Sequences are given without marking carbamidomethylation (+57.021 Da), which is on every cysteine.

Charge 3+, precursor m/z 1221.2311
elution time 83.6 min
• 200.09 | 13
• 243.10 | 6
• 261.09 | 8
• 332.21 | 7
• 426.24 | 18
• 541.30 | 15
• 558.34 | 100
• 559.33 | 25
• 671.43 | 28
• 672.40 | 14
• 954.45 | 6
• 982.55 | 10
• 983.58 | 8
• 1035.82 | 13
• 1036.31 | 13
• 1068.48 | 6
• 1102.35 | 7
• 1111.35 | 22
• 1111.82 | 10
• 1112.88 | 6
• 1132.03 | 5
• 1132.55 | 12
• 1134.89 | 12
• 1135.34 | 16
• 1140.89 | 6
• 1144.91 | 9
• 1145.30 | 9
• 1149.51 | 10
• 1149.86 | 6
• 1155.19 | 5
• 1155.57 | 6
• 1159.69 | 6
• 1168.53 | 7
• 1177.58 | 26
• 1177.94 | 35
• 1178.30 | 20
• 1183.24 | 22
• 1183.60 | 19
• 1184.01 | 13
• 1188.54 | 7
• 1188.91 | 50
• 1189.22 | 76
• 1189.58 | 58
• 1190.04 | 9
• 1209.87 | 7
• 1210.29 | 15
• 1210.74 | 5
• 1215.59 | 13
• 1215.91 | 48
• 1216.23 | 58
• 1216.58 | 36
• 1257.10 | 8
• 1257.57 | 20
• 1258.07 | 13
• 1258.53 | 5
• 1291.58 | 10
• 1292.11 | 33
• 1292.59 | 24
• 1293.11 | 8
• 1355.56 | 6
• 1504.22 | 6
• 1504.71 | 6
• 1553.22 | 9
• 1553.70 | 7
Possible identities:
* AQQGPSAQGKPTYFREEEEEIHS[Phospho]PTLLPEAQN - probable, 85%
Modifications: phosphorylation on S23
Elemental formula: C155H238N43O58P
Monoisotopic mass: 3660.6733 Da
Error: -0.5 ppm
Matched intensity: 36%
Bond coverage: 10 of 31
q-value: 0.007
Species: Homo sapiens
Order not fixed by the main ion series: A1-Q2, Q3-K10, P11-E20, I21-H22, P24-L26, P28-E29
Peak annotations:
261.09 y2
332.21 y3
558.34 y5
671.43 y6
982.55 y9
1149.51 y10
1355.56 y22^2
1155.19 y30^3
200.09 b2
1132.03 b20^2
1257.10 b22^2
1035.82 b27^3
1134.89 b30^3
1177.58 b31^3
243.10 y2-18
1291.58 b23-98^2
1504.22 b27-98^2
541.30 y5-17 or a6
1188.91 parent-98^3
1215.59 parent-18^3
559.33 y5 isotope
672.40 y6 isotope
983.58 y9 isotope

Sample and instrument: Sample origin: Homo sapiens. Digestion was done with trypsin. Precursors were fragmented using HCD; instrument: Orbitrap Fusion Lumos. Low-resolution MS/MS; allow 0.5 m/z on fragment masses.